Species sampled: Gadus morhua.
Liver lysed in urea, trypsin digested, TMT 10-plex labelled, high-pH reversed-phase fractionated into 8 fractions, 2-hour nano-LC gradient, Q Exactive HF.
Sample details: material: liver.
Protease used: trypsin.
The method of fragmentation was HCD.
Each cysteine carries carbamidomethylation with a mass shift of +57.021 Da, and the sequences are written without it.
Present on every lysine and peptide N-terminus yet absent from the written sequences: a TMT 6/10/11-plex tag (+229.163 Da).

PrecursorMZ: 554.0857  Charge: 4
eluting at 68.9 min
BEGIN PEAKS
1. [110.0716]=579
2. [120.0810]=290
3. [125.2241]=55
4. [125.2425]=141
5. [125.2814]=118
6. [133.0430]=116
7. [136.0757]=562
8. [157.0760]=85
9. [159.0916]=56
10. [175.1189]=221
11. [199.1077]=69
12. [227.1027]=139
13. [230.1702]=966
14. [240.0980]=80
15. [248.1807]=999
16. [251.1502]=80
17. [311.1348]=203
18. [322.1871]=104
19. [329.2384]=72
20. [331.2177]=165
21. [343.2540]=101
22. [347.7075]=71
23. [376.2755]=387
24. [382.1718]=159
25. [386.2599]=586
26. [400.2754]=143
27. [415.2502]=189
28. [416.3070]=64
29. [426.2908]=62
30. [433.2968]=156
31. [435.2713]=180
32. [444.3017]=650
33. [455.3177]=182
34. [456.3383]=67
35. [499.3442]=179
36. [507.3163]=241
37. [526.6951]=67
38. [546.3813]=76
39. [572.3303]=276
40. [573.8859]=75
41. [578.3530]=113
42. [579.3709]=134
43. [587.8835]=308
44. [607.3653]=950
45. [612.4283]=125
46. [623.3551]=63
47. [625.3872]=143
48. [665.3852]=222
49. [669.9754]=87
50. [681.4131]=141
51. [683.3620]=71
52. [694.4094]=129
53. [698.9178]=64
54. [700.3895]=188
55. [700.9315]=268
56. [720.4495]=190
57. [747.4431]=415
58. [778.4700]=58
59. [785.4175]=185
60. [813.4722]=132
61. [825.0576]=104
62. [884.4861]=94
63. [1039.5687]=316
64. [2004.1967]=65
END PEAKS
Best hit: TLYIPKPEIQHLFR (confidence 0.99)
Modified residues: only the fixed ones
Chemical formula: C100[13C]8H171N23[15N]2O24
Bonds covered: 12 of 13
Source protein: Dolichyl-diphosphooligosaccharide--protein glycosyltransferase subunit 2 (rpn2, A0A8C5AM27)
Position in protein: 551-564
Taxon: Gadus morhua
Fragment ions: 230.1702 [cleaved tag], 607.3653 [b3], 444.3017 [b2], 110.0716 [imm(H)], 136.0757 [imm(Y)], 747.4431 [y10 2+], 1039.5687 [y8], 587.8835 [b6 2+], 120.0810 [imm(F)], 572.3303 [y4], 700.9315 [b8 2+], 175.1189 [y1], 720.4495 [b4], 700.3895 [y5], 455.3177 [internal-PK], 435.2713 [y3], 331.2177 [b1], 681.4131 [internal-PKPE], 227.1027 [internal-PE], 579.3709 [a3], 813.4722 [y6], 322.1871 [y2], 251.1502 [internal-HL], 683.3620 [y5-NH3], 199.1077 [internal-PE-CO], 698.9178 [y9 2+], 416.3070 [a2], 426.2908 [b2-H2O]